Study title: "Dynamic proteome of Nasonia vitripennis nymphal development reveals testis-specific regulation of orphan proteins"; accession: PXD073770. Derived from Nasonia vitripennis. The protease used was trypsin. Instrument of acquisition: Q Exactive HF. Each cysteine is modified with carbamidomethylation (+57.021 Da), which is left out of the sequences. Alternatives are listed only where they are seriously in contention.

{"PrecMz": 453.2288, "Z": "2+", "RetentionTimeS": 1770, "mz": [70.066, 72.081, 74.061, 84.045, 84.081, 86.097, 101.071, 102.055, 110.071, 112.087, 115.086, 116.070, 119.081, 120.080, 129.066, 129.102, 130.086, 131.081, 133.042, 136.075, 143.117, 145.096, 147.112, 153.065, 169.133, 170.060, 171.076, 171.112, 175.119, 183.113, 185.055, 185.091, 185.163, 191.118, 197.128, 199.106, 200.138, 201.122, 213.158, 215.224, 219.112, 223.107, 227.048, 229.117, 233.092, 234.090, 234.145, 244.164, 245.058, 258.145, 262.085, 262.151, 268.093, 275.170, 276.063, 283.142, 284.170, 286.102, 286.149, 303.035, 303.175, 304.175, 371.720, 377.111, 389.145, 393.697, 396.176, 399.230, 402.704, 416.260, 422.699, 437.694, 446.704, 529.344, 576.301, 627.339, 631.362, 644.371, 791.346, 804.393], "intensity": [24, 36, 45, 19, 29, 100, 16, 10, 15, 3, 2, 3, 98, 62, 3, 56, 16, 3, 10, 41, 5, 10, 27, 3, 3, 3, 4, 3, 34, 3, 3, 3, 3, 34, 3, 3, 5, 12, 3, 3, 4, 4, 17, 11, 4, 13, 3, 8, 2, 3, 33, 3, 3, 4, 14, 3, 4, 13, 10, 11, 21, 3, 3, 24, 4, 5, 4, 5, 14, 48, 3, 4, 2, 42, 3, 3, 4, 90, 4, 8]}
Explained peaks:
Imm-L/I: 86.097
y5: 644.371
y3: 416.260
a1: 74.061
y4: 529.344
y1: 175.119
b2: 262.085
b3: 377.111
y2: 303.175
Imm-Q-NH3: 84.045
Imm-Q: 101.071
y6++: 402.704
CD internal: 276.063
a2: 234.090
DI-CO internal: 201.122
DI internal: 229.117
y2-NH3: 286.149
Imm-C(cam): 133.042
y6: 804.393
y3-NH3: 399.230
y6-H2O++: 393.697
CDI internal: 389.145
Imm-R-NH3: 112.087
y5-NH3: 627.339
Call: TCDILQR [confident, 99%]
Modified residues: only the fixed ones
Chemical formula: C36H64N12O13S
Calculated monoisotopic mass: 904.4437 Da
Intensity explained: 48%
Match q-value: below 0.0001
Protein's organism: Nasonia vitripennis
Observed mass: 904.443 Da
Residues whose order the peaks leave open: none